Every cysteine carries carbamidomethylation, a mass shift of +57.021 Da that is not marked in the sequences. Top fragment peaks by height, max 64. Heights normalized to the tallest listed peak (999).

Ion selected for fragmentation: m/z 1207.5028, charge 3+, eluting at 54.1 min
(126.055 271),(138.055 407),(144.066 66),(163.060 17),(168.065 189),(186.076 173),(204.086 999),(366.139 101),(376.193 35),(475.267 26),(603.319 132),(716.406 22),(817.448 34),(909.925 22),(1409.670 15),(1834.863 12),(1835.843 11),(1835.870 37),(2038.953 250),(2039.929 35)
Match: WTNDLGSN[+1784.6344]MTIGAVNSR
How sure: 90%
PTMs: an N-glycan of composition HexNAc4Hex6 on N8; Formula: C144H234N28O77S; Calculated mass: 3619.4976 Da; Precursor error: -3.1 ppm; Matched intensity: 87%; Bonds covered: 5 of 16; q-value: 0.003; Protein match: Avidin (AVD, P02701); Residues: 34-50; Neutral mass: 3619.487 Da; Order taken from the database: W1-M9, G12-A13, N15-R17
Annotation:
- oxonium HexNAc fragment, 138.055
- oxonium HexNAc fragment, 144.066
- oxonium HexNAc-2H2O, 168.065
- oxonium HexNAc-H2O, 186.076
- oxonium HexNAc, 204.086
- oxonium HexHexNAc, 366.139
- y3, 376.193
- y4, 475.267
- y6, 603.319
- y7, 716.406
- y8, 817.448
- Y0, 1835.870
- Y1, 2038.953

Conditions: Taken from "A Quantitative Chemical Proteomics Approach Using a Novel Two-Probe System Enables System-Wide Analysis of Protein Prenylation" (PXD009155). The study covers Homo sapiens and Mus musculus. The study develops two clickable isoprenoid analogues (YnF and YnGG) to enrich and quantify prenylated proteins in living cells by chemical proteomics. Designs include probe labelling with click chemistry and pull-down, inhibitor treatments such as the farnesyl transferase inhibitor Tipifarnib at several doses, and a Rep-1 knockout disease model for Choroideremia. The proteins had been digested by trypsin. Data were collected on Q Exactive.